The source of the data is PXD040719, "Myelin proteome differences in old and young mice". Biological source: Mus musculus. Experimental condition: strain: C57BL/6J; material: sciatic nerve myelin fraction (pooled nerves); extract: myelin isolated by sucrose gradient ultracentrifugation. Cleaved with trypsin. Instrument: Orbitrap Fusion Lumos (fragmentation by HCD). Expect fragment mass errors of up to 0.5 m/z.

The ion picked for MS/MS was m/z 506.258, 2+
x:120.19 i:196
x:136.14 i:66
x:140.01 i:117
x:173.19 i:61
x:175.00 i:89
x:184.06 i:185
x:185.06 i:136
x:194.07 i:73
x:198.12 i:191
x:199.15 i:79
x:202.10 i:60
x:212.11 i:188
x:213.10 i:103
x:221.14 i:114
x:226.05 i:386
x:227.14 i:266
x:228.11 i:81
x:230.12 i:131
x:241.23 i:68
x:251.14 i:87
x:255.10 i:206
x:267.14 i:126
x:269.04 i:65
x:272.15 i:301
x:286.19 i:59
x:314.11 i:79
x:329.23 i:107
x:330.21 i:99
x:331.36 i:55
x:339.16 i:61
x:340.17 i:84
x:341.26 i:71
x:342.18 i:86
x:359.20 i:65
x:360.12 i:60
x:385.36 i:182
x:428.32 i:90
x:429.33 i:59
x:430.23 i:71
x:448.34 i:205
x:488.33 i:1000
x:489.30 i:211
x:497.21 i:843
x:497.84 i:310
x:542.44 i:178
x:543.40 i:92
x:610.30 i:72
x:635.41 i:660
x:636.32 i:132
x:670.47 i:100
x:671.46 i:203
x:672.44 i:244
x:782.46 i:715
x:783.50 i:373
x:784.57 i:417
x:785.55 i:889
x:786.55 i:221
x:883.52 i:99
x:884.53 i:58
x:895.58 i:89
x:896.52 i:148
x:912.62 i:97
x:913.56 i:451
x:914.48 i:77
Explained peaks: Imm-F 120.19, a2 202.10, b2-H2O 212.11, b2 230.12, y2 272.15, b3-H2O 359.20, y3 385.36, y4 488.33, y4 isotope 489.30, p-H2O++ 497.21, b5-NH3 610.30, y5 635.41, y5 isotope 636.32, y6 782.46, y6 isotope 783.50, y7 883.52, y7 isotope 884.53
Top candidate: QTFFCLPR
Confidence in the match: 99%
Modified residues: none; Elemental formula: C47H70N12O11S; Explained intensity: 42%; Backbone bonds with an ion: 6 of 7; Order taken from the database: P7-R8